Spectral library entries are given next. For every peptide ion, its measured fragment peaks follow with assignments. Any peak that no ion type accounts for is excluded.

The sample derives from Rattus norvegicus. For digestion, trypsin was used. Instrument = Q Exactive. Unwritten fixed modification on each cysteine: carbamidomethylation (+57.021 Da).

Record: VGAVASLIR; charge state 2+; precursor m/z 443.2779
72.081; 72 imm(V)
86.097; 100 imm(L/I)
157.097; 35 b2
175.119; 20 y1
201.124; 9 internal SL
228.134; 19 b3
559.356; 34 y5
658.419; 10 y6
786.481; 29 y8
Estimated confidence: high